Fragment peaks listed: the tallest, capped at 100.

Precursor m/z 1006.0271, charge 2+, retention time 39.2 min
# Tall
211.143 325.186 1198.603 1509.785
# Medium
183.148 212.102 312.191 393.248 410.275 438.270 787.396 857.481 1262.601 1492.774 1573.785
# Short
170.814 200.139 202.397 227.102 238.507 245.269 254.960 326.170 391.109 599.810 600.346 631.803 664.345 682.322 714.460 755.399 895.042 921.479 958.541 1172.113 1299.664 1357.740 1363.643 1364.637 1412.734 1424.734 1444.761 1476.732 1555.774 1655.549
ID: [Delta:H(2)C(2)]-LANIPLTPEDKEM[Oxidation]QLTR (85%)
Modified residues: an acetaldehyde adduct on the N-terminus and oxidation on M13 | Monoisotopic mass: 2010.0456 Da | Mass error: -2.9 ppm | Matched intensity: 84% | Cleavages seen: 8 of 16 | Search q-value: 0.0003 | Organism: Flavobacterium johnsoniae | Observed mass: 2010.040 Da | Order taken from the database: L1-A2, P8-D10, K11-E12, M13-R17
Fragment matches: 183.148 is a2, 211.143 is b2, 227.102 is internal PE, 312.191 is internal PLT, 325.186 is b3, 410.275 is a4, 438.270 is b4, 600.346 is y5-CH4SO, 631.803 is y10++, 664.345 is y5, 682.322 is y11++, 755.399 is y13-CH4SO++, 787.396 is y13++, 857.481 is y7-CH4SO, 921.479 is y7, 1198.603 is y10-CH4SO, 1262.601 is y10, 1363.643 is y11, 1364.637 is y11 13C, 1412.734 is y12-CH4SO, 1476.732 is y12, 1509.785 is y13-CH4SO, 1555.774 is y13-H2O, 1573.785 is y13

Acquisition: Biological source: Flavobacterium johnsoniae UW101. The sample: strain: UW101; extract: SDS-PAGE gel bands, trypsin digest. Enzymatic digestion was performed using trypsin. Spectra were acquired on Orbitrap Fusion Lumos.